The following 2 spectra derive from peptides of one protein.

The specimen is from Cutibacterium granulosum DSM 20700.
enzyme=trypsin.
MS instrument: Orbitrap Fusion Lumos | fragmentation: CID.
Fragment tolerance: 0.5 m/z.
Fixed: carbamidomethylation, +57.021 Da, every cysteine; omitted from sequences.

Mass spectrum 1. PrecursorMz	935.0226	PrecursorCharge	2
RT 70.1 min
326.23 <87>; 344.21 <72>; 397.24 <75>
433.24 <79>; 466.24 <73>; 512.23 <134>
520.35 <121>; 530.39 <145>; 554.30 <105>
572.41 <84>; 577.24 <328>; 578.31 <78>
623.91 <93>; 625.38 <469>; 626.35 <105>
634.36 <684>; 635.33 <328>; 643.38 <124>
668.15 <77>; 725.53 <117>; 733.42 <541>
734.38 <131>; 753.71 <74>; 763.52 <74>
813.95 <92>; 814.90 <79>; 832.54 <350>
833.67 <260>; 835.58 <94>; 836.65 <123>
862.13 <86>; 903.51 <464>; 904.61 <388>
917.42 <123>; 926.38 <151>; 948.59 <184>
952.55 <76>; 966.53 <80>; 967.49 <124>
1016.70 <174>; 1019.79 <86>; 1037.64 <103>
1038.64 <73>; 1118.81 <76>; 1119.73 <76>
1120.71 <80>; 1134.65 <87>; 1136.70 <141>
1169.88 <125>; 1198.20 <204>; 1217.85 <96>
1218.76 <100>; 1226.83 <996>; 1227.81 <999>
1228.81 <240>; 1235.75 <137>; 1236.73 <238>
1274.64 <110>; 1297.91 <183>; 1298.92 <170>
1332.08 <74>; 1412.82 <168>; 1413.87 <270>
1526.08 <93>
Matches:
1) LETIDAPLLAVVGGSTGAGK (99%)
Labelled peaks: y5 (433.24); y6 (520.35); y7 (577.24); y8 (634.36); y9 (733.42); y10 (832.54); y11 (903.51); y12 (1016.70); y14 (1226.83); y15 (1297.91); y16 (1412.82); y17++ (763.52); y18++ (813.95); b3 (344.21); b5 (572.41); b6 (643.38); b9 (966.53); b10 (1037.64); b11 (1136.70); b12 (1235.75); b3-H2O (326.23); b5-H2O (554.30); b6-H2O (625.38); b8-H2O (835.58); b9-H2O (948.59); b11-H2O (1118.81); parent-H2O++ (926.38); y7 M+1 (578.31); b6-H2O M+1 (626.35); y8 M+1 (635.33); y9 M+1 (734.38); b10 M+1 (1038.64); y15 M+1 (1298.92)

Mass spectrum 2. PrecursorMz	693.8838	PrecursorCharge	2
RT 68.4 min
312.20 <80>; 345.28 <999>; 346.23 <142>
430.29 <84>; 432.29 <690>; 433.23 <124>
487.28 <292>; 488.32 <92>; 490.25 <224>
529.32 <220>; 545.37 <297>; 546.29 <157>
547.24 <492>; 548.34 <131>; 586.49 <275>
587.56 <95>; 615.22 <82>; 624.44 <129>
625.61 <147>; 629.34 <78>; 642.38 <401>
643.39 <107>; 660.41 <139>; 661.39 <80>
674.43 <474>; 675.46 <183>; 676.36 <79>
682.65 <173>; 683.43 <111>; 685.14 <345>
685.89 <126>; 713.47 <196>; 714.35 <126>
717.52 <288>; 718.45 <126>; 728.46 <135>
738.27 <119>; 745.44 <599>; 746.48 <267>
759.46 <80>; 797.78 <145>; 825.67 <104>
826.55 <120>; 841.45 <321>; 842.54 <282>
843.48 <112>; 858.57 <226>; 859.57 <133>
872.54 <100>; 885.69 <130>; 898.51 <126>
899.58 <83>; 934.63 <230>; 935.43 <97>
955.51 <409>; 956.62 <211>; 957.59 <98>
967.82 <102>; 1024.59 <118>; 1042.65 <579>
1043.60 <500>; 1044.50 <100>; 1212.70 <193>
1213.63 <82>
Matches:
1) GTQELLAELSGLR (99%)
Labelled peaks: y3 (345.28); y4 (432.29); y5 (545.37); y6 (674.43); y7 (745.44); y8 (858.57); b5 (529.32); b6 (642.38); b7 (713.47); b9 (955.51); b10 (1042.65); b12 (1212.70); y7-NH3 (728.46); b6-H2O (624.44); b10-H2O (1024.59); parent-H2O++ (685.14); y4 M+1 (433.23); b6 M+1 (643.39); y6 M+1 (675.46); y7 M+1 (746.48); y8 M+1 (859.57); b9 M+1 (956.62); b12 M+1 (1213.63)

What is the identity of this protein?
Putative ABC transporter (H641_08038, U1F827).

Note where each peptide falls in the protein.
GTQELLAELSGLR (2-14), LETIDAPLLAVVGGSTGAGK (51-70).

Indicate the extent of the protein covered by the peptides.
Residues covered: 33; residues in the protein: 619; coverage: 5%.